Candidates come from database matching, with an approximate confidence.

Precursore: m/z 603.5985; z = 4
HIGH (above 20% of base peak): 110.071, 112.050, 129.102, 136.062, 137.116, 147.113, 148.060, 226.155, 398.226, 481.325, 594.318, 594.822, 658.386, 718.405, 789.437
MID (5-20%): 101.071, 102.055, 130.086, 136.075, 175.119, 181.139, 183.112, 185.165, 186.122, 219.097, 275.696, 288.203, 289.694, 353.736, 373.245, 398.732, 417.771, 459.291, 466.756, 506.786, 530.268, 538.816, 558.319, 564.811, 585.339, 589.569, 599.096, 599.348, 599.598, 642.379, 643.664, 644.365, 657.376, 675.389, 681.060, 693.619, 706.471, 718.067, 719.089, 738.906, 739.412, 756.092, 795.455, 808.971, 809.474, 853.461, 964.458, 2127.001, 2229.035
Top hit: KRPVPKGATYGKPVHHGVNQLK
Confidence: 99%
Not ruled out: none found
PTMs: none; Chemical formula: C109H179N35O27; Species: Homo sapiens
Peak identities:
y1+: 147.113
y6+: 658.386
y7+: 795.455
y7++: 398.226
y8++: 466.756
y10++: 564.811
y12++: 657.376
y13++: 738.906
y14++: 789.437
y16++: 853.461
y18+++: 644.365
b4+: 481.325
b5++: 289.694
b6+: 706.471
b6++: 353.736
b8++: 417.771
b12++: 642.379
b15++: 808.971
b16+++: 585.339
b19+++: 675.389
b20+++: 718.067
y1-H2O+: 129.102
y1-NH3+: 130.086
b7-H2O++: 373.245
b9-H2O++: 459.291
precursor-H2O++++: 599.096
precursor-NH3++++: 599.348
internal KG: 186.122
internal PK: 226.155
imm Q: 101.071
imm H: 110.071
imm Y: 136.075
precursor-NH3++++ iso1: 599.598
y13++ iso1: 739.412

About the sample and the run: Species sampled: Homo sapiens. Conditions of this sample: material: cell lysate; method: SILAC, Q Exactive; silac pair: MCF-10A vs MCF-7. Proteins were subjected to digestion with trypsin. Fragmentation method: HCD.